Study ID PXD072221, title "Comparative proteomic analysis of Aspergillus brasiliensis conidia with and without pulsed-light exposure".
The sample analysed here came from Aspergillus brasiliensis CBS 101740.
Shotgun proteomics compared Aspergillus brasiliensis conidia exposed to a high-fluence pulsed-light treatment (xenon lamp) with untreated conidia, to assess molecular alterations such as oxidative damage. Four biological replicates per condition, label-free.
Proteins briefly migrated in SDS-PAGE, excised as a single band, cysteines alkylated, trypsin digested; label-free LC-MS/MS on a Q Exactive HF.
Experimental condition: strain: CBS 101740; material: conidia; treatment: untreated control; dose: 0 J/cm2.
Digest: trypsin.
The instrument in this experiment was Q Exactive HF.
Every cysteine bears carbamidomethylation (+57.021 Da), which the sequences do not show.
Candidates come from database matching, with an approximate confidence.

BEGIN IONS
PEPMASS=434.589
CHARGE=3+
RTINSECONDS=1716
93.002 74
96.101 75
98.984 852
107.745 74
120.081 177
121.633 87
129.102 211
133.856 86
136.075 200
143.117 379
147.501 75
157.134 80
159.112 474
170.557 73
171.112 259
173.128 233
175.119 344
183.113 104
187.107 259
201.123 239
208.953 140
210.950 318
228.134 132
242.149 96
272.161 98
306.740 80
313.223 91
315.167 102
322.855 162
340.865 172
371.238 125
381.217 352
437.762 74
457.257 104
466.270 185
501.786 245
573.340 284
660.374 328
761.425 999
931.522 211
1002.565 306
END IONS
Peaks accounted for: y1 +R = 175.12, y5 = 573.34, y6 +S = 660.37, y7 +T = 761.43, y7++ = 381.22, y8++ +I = 437.76, y9 +G = 931.52, y9++ = 466.27, y10 +A = 1002.57, y10++ = 501.79, b2 +IS = 201.12, y9-H2O++ = 457.26, b2-H2O = 183.11, a2 = 173.13, int. VA-CO = 143.12, int. SV-CO = 159.11, int. VA = 171.11, int. SV = 187.11, int. VAG = 228.13, int. AGI = 242.15, int. GIT = 272.16, int. SVAG = 315.17
Assignment: ISVAGITSGNVKR
ID confidence: 99%
Competing matches: none in contention
Modified residues: none
Explained intensity: 65%
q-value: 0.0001
Source protein: Aspartate aminotransferase (ASPBRDRAFT_75586, A0A1L9UGV4)
Position in protein: 407-419
Taxon: Aspergillus brasiliensis
Residues whose order the peaks leave open: I1-S2, G9-K12